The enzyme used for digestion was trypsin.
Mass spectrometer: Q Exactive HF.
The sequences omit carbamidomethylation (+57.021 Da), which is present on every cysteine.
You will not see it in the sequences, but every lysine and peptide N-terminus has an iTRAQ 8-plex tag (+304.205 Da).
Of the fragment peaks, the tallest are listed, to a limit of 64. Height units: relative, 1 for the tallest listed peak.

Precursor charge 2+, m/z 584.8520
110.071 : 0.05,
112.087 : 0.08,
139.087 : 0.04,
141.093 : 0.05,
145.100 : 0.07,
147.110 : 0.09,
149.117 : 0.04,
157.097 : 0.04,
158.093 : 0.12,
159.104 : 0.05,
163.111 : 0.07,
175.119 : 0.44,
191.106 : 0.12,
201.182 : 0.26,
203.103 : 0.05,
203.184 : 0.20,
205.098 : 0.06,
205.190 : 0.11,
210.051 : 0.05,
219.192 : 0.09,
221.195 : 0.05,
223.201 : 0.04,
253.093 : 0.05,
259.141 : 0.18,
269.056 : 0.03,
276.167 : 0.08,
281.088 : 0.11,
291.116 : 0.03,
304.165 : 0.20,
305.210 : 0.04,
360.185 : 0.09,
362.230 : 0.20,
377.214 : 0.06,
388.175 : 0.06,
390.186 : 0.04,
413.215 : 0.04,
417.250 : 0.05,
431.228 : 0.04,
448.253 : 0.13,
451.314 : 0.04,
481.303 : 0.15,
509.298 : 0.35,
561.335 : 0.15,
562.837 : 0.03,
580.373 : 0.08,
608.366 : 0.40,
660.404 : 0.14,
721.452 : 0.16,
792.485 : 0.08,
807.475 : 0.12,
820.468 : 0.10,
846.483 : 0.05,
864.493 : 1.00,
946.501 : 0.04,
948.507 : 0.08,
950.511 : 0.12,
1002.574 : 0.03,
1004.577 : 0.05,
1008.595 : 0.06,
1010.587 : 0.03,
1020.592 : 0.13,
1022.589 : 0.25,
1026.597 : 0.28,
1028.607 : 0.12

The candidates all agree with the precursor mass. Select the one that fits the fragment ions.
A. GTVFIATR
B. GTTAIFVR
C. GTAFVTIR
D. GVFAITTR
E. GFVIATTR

It is E, GFVIATTR.

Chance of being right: 0.99
Fragment annotation:
- y1, 175.119
- b3, 608.366
- b2, 509.298
- b1, 362.230
- y2-NH3, 259.141
- b4, 721.452
- y5, 561.335
- a2, 481.303
- y6, 660.404
- y4, 448.253
- y7, 807.475
- y1-NH3, 158.093
- y3-NH3, 360.185
- imm. R-NH3, 112.087
- b5, 792.485
- a3, 580.373
- y2, 276.167
- y3, 377.214
- y4-NH3, 431.228
- intact tag, 305.210